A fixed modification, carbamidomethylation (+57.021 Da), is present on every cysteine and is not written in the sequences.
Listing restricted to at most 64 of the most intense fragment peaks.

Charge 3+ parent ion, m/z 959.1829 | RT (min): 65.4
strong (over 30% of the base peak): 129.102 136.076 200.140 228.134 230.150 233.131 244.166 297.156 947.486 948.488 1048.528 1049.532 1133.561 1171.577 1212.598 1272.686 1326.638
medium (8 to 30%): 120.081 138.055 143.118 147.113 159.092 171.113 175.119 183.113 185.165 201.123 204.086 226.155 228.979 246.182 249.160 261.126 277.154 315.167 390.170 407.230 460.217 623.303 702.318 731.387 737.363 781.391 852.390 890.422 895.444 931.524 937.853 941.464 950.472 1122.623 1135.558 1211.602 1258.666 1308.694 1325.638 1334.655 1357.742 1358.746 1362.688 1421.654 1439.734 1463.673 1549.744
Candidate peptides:
1. M[Oxidation]IEELASK[Methyl]LGGVVGVTKPLADSGWYPK (likely, 80%)
Precursor neutral mass: 2874.527 Da
Ions assigned:
129.102 y1-H2O
136.076 imm Y
147.113 y1
159.092 imm W
226.155 y2-H2O
228.134 internal-LGG
233.131 a2
244.166 y2
261.126 b2
297.156 y4^2+
390.170 b3
407.230 y3
731.387 y13^2+
737.363 y6
852.390 y7
937.853 parent-CH4SO^3+
1122.623 y22^2+
1133.561 y10
1258.666 b12
1357.742 b13
1358.746 b13 13C

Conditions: Digestion was done with trypsin. Instrument and fragmentation method: Orbitrap Exploris 480, HCD.